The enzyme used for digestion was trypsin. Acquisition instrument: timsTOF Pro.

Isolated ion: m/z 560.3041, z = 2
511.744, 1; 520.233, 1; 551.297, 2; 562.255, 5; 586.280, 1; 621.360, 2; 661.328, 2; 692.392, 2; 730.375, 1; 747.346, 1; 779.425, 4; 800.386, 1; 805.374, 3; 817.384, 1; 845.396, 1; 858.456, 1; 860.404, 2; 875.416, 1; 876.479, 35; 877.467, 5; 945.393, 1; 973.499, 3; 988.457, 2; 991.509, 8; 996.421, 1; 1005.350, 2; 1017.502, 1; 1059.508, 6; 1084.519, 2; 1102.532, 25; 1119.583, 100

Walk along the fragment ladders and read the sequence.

From precursor m/z 560.3041 and charge 2+, the neutral mass comes to 1118.594 Da.

y ions read from the C-terminal end; the starting point is water plus a proton (19.018):
y? 621.360: +602.342 = an unread stretch
y? 692.392: +71.032 = A
y? 779.425: +87.033 = S
y? 876.479: +97.054 = P
y? 991.509: +115.030 = D
MH+ - last y ion: 128.09 = K

With a proton (1.007) as the starting point, the b ladder from the N-terminus reads:
b? 586.280: +585.273 = an unread stretch
b? 845.396: +259.116 = maybe C(+57.02) + V, or K + M, or M + Q; order not shown
b? 973.499: +128.103 = K
Last b -> MH+ - H2O (whole peptide): 128.09 = K

Across the two ladders, b 586.280 to the complement of y 621.360: 87.03 = S

Sequence with mass gaps: KDPSAS[259.116 Da]KK.

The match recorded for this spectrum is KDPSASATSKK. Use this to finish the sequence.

ATS accounts for the 259.116 gap (calc. 259.117).
Its calculated mass is 1118.593 Da, and the precursor gives 1118.594.

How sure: 99%
Fragment matches: 621.360 -> y6+; 692.392 -> y7+; 779.425 -> y8+; 876.479 -> y9+; 991.509 -> y10+; 586.280 -> b6+; 845.396 -> b9+; 973.499 -> b10+; 858.456 -> y9-H2O+; 551.297 -> parent-H2O++